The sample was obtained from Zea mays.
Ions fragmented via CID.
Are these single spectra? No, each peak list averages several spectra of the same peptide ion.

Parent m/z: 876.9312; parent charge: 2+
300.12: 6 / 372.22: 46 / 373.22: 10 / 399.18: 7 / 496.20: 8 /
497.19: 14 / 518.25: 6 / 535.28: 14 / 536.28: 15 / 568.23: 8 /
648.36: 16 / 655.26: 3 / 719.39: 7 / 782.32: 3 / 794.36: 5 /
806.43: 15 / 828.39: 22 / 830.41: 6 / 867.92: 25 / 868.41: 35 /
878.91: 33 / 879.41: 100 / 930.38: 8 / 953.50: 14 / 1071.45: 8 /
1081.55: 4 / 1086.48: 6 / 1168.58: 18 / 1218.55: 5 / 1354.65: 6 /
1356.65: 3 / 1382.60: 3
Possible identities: {"QGNVDASQFSAIYPQK": "99%"}
Modifications: none
Molecular formula: C77H117N21O26
Calculated monoisotopic mass: 1751.8479 Da
Explained intensity: 57%
Residues the ladder does not order: Q1-N3, D5-A6, P14-K16
Labelled peaks: y3 at 372.22, y4 at 535.28, y5 at 648.36, y6 at 719.39, y7 at 806.43, y8 at 953.50, y9 at 1081.55, y10 at 1168.58, y12 at 1354.65, b3 at 300.12, b12 at 1218.55, y4-NH3 at 518.25, b5-H2O at 496.20, b5-NH3 at 497.19, b6-NH3 at 568.23, b7-NH3 at 655.26, b8-H2O at 782.32, b9-NH3 at 930.38, precursor-H2O++ at 867.92, precursor-NH3++ at 868.41, y3 isotope at 373.22